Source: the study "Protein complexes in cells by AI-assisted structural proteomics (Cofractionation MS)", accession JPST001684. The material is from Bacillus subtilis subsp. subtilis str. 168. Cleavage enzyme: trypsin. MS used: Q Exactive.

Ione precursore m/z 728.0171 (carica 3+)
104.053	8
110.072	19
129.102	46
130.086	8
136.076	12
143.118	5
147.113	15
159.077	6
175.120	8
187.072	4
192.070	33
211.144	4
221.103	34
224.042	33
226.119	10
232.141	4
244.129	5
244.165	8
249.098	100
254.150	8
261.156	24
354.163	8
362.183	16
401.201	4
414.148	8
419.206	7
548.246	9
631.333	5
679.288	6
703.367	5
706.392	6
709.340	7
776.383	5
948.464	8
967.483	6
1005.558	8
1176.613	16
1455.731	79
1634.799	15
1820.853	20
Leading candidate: (pyro)-QHIGEMIEENHHLQLENK 0.90
Modifications: cyclisation to pyroglutamate on the N-terminus; Chemical formula: C93H144N28O31S; Theoretical neutral mass: 2181.0273 Da; Mass error: +1.0 ppm; Cleavages seen: 7 of 17; Source protein: Replication initiation control protein YabA (yabA, P37542); Location: 29-46; Protein's organism: Bacillus subtilis; Precursor neutral mass: 2181.029 Da; Order not fixed by the main ion series: Q1-H2, I7-E16
Peak annotations: 104.053 = immonium M, 110.072 = immonium H, 129.102 = y1-18, 130.086 = y1-17, 147.113 = y1, 159.077 = internal GE-28, 187.072 = internal GE, 221.103 = a2, 244.129 = y2-17, 249.098 = b2, 261.156 = y2, 362.183 = b3, 419.206 = b4, 548.246 = b5, 679.288 = b6, 967.483 = y16(2+), 1634.799 = y13, 1820.853 = y15